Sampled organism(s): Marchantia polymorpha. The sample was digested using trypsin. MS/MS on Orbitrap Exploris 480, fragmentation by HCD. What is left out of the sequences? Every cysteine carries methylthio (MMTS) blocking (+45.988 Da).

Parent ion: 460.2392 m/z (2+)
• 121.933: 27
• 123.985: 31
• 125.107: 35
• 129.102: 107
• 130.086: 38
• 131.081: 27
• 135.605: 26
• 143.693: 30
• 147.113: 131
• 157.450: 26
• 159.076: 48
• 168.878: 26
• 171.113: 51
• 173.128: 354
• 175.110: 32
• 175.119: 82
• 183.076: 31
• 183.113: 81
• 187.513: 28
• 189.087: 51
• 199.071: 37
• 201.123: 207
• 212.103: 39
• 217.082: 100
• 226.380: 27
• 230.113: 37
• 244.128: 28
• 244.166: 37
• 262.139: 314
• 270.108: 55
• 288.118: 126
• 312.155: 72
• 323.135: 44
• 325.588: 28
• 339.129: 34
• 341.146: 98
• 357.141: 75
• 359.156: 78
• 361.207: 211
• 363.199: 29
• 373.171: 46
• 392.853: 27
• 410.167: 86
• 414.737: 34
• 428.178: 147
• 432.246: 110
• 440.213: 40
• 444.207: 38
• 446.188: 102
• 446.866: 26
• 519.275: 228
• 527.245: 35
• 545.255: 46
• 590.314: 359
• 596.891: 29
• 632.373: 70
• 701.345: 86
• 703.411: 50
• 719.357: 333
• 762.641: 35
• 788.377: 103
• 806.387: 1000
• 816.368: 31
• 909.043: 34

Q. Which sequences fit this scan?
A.
- ISEASAVDK - almost certain, 99%

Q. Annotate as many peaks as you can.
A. 129.102 -> y1-H2O+ | 130.086 -> y1-NH3+ | 131.081 -> int. AS-CO | 147.113 -> y1+ | 159.076 -> int. AS | 171.113 -> int. AV | 173.128 -> a2+ | 183.113 -> b2-H2O+ | 189.087 -> int. SE-CO | 199.071 -> int. SE-H2O | 201.123 -> b2+ | 212.103 -> int. ASA-H2O | 217.082 -> int. SE | 230.113 -> int. ASA | 244.128 -> y2-H2O+ | 262.139 -> y2+ | 270.108 -> int. SEA-H2O | 288.118 -> int. SEA | 312.155 -> b3-H2O+ | 359.156 -> int. EASA | 361.207 -> y3+ | 373.171 -> int. SAVD | 432.246 -> y4+ | 519.275 -> y5+ | 590.314 -> y6+ | 701.345 -> y7-H2O+ | 719.357 -> y7+ | 788.377 -> y8-H2O+ | 806.387 -> y8+

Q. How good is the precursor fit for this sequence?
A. Referenced to the computed m/z of 460.2402, the error is -2.1 ppm.

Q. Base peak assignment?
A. The identity of the m/z 806.387 peak is y8+: the last 8 residues (SEASAVDK), charge 1+.

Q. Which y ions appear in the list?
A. y1, y2, y3, y4, y5, y6, y7 and y8.